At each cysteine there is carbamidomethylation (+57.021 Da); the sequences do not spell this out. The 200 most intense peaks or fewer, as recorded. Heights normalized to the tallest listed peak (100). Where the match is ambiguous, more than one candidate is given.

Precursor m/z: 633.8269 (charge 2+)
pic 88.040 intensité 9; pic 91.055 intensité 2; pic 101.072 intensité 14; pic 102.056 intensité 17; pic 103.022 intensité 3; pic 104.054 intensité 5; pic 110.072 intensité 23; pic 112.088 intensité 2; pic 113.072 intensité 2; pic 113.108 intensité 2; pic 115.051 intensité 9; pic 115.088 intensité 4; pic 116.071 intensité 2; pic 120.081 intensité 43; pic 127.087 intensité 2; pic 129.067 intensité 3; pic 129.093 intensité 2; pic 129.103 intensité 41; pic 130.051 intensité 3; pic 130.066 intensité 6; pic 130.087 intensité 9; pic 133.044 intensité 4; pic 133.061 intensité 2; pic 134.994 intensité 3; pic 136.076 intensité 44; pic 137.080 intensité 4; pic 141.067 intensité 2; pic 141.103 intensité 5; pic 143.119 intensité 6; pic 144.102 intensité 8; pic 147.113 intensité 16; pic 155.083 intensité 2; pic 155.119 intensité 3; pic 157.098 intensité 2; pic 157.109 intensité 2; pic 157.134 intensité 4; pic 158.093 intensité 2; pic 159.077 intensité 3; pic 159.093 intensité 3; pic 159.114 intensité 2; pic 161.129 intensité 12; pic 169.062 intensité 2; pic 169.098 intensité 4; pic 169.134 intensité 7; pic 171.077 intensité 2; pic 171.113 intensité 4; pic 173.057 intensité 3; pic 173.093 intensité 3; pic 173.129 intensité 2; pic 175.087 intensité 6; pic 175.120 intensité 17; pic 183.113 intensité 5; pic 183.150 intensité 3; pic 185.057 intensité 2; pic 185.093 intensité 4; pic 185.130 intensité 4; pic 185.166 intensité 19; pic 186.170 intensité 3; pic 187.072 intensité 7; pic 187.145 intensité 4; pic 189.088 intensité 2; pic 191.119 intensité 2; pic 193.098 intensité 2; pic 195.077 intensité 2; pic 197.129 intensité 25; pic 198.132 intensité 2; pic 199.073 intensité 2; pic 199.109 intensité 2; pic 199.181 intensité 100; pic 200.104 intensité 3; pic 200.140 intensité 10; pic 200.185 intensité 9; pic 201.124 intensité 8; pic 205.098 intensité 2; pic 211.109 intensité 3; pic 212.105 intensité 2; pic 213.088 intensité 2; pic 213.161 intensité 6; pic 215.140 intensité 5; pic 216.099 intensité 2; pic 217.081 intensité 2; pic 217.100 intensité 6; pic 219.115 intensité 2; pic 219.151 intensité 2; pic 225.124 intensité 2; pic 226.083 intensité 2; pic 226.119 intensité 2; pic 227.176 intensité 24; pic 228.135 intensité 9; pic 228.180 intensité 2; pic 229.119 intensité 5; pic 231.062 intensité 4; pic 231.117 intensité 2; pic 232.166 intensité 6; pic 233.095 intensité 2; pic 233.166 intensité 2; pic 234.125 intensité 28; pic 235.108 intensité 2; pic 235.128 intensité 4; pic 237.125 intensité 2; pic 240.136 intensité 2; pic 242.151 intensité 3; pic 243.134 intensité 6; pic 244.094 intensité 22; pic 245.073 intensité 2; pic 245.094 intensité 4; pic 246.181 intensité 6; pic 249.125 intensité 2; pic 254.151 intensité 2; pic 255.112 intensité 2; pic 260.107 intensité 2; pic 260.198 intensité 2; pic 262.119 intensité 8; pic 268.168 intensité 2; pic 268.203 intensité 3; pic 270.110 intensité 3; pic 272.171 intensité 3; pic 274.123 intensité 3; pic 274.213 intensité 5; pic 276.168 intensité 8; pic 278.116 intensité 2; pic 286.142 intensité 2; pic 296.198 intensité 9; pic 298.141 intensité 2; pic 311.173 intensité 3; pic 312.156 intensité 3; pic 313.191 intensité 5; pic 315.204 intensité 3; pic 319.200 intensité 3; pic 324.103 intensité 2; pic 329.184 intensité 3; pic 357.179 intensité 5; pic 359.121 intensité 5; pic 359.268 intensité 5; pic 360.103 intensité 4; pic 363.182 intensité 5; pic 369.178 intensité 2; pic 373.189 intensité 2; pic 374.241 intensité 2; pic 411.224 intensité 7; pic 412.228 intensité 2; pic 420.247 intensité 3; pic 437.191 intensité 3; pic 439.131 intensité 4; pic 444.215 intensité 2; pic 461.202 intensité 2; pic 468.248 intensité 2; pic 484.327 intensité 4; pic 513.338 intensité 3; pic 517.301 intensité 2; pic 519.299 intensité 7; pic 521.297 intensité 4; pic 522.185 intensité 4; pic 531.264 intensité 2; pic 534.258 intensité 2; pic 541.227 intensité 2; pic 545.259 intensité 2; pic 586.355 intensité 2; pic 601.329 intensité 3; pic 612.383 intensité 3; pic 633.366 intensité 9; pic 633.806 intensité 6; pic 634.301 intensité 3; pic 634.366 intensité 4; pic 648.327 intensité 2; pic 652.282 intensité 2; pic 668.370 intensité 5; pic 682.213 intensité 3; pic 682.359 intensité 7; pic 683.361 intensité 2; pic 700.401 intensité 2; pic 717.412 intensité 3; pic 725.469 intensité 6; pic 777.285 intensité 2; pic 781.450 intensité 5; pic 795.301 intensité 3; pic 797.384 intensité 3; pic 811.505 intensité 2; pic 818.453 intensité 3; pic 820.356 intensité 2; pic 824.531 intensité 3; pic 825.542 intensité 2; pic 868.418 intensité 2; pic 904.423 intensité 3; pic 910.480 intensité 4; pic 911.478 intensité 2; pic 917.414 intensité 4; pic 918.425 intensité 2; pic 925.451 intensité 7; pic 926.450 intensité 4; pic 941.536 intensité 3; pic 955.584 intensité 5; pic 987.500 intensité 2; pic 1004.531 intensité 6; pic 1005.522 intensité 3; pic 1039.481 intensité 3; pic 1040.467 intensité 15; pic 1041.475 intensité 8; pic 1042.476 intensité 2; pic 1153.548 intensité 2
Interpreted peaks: 147.113 y(1); 246.181 y(2); 359.268 y(3); 519.299 y(4); 682.359 y(5); 797.384 y(6); 868.418 y(7); 925.451 y(8); 1040.467 y(9); 1153.548 y(10); 227.176 b(2); 129.103 y(1)-H2O; 130.087 y(1)-NH3; 199.181 a(2); 244.094 internal DGA; 286.142 internal IDG; 357.179 internal IDGA; 359.121 internal DGAN(deam); 373.189 internal CLV; 439.131 internal N(deam)YC; 88.040 D immonium; 133.044 C(cam) immonium; 136.076 Y immonium; 137.080 Y immonium M+1; 200.185 a(2) M+1; 228.180 b(2) M+1; 245.094 internal DGA M+1; 683.361 y(5) M+1; 926.450 y(8) M+1; 1041.475 y(9) M+1; 1042.476 y(9) M+2
Best hit: LIDGAN(deam)YCLVK (confidence 95%)
Calculated monoisotopic mass: 1265.6326 Da
Error: +5.3 ppm
Matched intensity: 34%
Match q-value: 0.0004
From protein: S-layer protein (KsCSTR_09970, A0A6G7GLF5)
Protein's organism: Kuenenia stuttgartiensis
Observed mass: 1265.639 Da
Residues whose order the peaks leave open: none

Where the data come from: The study covers Candidatus Kuenenia stuttgartensis and Candidatus Brocadia sapporoensis. Sample conditions: material: enrichment culture biomass. Protease: trypsin. How were the spectra acquired? On Q Exactive, using HCD.